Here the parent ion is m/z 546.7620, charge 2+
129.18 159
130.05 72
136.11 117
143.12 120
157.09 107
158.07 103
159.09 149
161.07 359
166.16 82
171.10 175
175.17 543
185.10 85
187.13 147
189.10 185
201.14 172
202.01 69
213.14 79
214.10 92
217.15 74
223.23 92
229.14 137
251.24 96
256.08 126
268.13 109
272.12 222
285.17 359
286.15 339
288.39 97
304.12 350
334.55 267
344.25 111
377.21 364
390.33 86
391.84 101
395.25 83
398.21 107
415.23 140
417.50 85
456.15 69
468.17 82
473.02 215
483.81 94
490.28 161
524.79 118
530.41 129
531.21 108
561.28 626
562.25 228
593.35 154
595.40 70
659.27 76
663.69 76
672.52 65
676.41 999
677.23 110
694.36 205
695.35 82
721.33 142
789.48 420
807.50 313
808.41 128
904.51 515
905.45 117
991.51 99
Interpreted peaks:
175.17,y1 +R
377.21,y3 +SD
490.28,y4 +L
561.28,y5 +A
676.41,y6 +D
789.48,y7 +I
395.25,y7++
904.51,y8 +D
991.51,y9 +S
189.10,b2 +TS
304.12,b3 +D
157.09,y1-H2O
659.27,y6-NH3
171.10,b2-H2O
161.07,a2
272.12,y2-H2O or y5-H2O++
562.25,y5 M+1
677.23,y6 M+1
905.45,y8 M+1
Proposed sequence: TSDIDALSDR
Probability correct: 99%
Modified residues: none | Elemental formula: C43H73N13O20 | Monoisotopic mass: 1091.5095 Da | Precursor error: -0.0 ppm | Matched intensity: 50% | Protein's organism: Mycolicibacterium smegmatis | Observed mass: 1091.509 Da | Stretches of unproven order: S8-D9

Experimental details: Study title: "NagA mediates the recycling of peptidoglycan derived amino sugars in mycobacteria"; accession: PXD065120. Derived from Mycolicibacterium smegmatis. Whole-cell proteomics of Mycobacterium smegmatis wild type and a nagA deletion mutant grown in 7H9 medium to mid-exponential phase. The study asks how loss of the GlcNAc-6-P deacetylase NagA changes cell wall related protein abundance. The sample: material: whole cells; medium: Middlebrook 7H9; time: mid-exponential phase (OD600 0.8); genotype: wild type. Protease: trypsin. Acquired on Orbitrap Fusion. Low-resolution MS/MS; allow 0.5 m/z on fragment masses.